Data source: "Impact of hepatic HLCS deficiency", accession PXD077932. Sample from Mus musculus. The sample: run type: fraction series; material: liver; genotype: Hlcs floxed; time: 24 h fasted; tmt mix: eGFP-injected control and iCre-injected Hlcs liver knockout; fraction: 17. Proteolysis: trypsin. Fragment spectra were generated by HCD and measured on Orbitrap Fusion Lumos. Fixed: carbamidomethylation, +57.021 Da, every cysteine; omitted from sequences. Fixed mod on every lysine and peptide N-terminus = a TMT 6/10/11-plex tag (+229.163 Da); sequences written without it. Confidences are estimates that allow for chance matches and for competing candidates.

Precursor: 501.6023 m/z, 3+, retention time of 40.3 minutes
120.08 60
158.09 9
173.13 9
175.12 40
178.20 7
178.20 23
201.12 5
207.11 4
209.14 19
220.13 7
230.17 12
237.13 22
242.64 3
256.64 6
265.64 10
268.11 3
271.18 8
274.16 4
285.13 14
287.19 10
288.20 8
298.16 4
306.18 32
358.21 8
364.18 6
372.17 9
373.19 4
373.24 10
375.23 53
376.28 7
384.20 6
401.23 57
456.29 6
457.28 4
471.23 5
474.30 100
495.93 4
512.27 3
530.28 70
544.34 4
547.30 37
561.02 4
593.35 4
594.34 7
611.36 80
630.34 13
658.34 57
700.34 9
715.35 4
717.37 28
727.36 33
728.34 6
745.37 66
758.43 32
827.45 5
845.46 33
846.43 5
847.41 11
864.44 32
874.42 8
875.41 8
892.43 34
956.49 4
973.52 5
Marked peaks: y1 175.12 | y2 288.20 | y3 375.23 | y4 474.30 | y5 611.36 | y5++ 306.18 | y6 758.43 | y7 845.46 | y8 973.52 | b1 287.19 | b2 401.23 | b3 530.28 | b4 658.34 | b5 745.37 | b6 892.43 | y1-NH3 158.09 | y2-NH3 271.18 | y3-NH3 358.21 | y4-H2O 456.29 | y4-NH3 457.28 | y5-H2O 593.35 | y5-NH3 594.34 | y7-H2O 827.45 | y8-NH3 956.49 | b3-H2O 512.27 | b5-H2O 727.36 | b5-NH3 728.34 | b6-H2O 874.42 | b6-NH3 875.41 | a2 373.24 | a4 630.34 | a5 717.37 | a6 864.44 | precursor-NH3+++ 495.93 | int SL-CO 173.13 | int SL 201.12 | int HV-CO 209.14 | int HV 237.13 | int FH 285.13 | int SFH 372.17 | int FHV 384.20 | int SFHV 471.23 | F immonium 120.08 | intact tag 230.17
First choice: GNEQSFHVSLR
Conf.: very strong, 99%
Modifications: only the fixed ones
Formula: C62[13C]4H104N19[15N]O20
Explained intensity: 86%
Residues whose order the peaks leave open: none